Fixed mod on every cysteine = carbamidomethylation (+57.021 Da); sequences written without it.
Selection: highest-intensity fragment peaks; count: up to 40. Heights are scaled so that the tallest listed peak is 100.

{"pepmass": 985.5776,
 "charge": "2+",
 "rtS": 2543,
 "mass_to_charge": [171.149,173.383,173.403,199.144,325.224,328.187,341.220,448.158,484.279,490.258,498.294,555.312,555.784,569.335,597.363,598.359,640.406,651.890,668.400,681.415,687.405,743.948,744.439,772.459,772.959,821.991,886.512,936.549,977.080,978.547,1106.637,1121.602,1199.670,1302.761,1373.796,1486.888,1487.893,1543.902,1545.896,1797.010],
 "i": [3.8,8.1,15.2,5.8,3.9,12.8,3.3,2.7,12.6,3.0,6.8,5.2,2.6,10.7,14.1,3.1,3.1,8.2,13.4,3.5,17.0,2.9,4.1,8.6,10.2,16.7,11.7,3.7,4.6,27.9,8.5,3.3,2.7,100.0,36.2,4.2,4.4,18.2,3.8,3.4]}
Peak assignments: 681.415 y5, 978.547 y8 +PAE, 1106.637 y9 +K, 1302.761 y11 +PV, 651.890 y11^2, 1373.796 y12 +A, 687.405 y12^2, 1486.888 y13 +I, 743.948 y13^2, 1543.902 y14 +G, 772.459 y14^2, 821.991 y15^2 +V, 886.512 y16^2 +E, 199.144 b2 +VV, 328.187 b3 +E, 484.279 b5 +VG, 597.363 b6 +I, 668.400 b7 +A, 171.149 a2, 640.406 a7, 977.080 precursor-NH3^2, 325.224 PVK internal, 341.220 VGIA internal, 772.959 y14^2 isotope, 1487.893 y13 isotope
Proposed sequence: VVEVGIAPVKPAEFVIFR
Confidence in the match: very strong, 99%
Modified residues: none | Formula: C95H152N22O23 | Precursor error: +0.3 ppm | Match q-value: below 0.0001 | Protein: Phage tail sheath protein (FEAC_28460, A0A0D8FR14) | Organism: Ferrimicrobium acidiphilum | Neutral mass: 1969.141 Da

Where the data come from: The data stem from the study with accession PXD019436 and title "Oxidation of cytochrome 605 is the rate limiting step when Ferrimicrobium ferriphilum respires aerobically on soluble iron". The sample was prepared from Ferrimicrobium acidiphilum DSM 19497. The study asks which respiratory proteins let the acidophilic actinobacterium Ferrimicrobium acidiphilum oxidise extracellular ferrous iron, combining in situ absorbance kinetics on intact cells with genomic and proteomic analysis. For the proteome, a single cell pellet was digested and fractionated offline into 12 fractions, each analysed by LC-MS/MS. Sample conditions: run type: fraction series; strain: DSM 19497; material: cells; fraction: basic reverse phase fraction 03. The digestion used trypsin. The measurements used Orbitrap Fusion as the mass spectrometer and HCD for fragmentation.